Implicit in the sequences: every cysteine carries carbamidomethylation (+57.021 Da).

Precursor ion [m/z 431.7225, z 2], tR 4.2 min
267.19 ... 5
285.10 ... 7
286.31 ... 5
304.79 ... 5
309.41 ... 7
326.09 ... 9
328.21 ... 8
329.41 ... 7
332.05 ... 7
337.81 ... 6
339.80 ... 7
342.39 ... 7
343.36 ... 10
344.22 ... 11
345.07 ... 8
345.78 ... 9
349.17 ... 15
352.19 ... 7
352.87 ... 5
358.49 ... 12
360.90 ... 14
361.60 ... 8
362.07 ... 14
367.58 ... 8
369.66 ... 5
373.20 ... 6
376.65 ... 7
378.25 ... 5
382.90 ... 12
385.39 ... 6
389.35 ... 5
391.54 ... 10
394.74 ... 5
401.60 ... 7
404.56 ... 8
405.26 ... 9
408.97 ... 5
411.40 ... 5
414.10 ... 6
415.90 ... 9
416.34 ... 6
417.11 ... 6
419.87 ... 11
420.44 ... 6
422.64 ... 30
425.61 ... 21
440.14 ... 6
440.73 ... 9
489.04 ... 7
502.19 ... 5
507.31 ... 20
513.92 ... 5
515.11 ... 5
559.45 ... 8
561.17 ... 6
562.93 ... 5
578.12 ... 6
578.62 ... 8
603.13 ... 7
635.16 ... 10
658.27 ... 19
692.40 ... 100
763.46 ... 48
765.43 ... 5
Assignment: VAGGASASSR [0.99]
Calculated mass: 861.4304 Da
Intensity explained: 35%
Cleavages seen: 6 of 9
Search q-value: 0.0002
From protein: Phosphatidylinositol-3-phosphate phosphatase MTMR1 (Mtmr1, Q9Z2C4)
Location: 35-44
Neutral mass: 861.430 Da
Residues whose order the peaks leave open: S6-A7, S8-R10
Fragment matches:
267.19  b4-H2O
285.10  b4
349.17  y3
422.64  precursor-H2O++
507.31  y5
635.16  y7
692.40  y8
763.46  y9

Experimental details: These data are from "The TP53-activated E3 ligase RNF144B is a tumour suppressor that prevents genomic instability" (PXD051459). The sample was sourced from Mus musculus. The digest was prepared with trypsin. The fragmentation method was HCD, and the measurements were made on Orbitrap Eclipse. Fragments were measured at unit resolution, so match them within 0.5 m/z.